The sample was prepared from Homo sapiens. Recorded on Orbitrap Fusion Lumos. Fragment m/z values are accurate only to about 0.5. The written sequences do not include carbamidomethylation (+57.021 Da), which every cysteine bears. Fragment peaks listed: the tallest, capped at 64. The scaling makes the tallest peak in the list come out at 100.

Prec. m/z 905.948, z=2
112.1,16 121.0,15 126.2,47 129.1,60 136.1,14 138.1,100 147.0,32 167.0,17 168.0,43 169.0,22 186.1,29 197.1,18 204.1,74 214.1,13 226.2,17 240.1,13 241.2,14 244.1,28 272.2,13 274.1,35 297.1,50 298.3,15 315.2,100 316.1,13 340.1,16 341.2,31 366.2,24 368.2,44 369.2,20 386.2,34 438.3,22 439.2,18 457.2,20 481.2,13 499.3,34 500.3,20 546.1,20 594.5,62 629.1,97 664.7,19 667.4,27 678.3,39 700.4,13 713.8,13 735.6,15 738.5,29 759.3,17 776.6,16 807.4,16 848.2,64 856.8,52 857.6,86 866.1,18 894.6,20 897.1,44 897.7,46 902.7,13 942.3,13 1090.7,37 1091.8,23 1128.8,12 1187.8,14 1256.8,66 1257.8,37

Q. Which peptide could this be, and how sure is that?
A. ENAAAPS[Phospho]PVRAPAPSPAK (99%)

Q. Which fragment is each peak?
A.
ion	m/z
y1	147.0
y5	499.3
y7	667.4
y8	738.5
y9	894.6
y11	1090.7
y11²⁺	546.1
b2	244.1
b4	386.2
b5	457.2
y1-H2O	129.1
y13-H3PO4	1256.8
y16-H3PO4²⁺	735.6
b2-H2O	226.2
b4-H2O	368.2
b3-H2O or y3-H2O	297.1
y3 or b3	315.2
prec-H3PO4²⁺	856.8
prec-H2O²⁺	897.1
y11+i	1091.8

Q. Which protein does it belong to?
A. Paralemmin-1 (PALM, O75781), residues 110 to 127.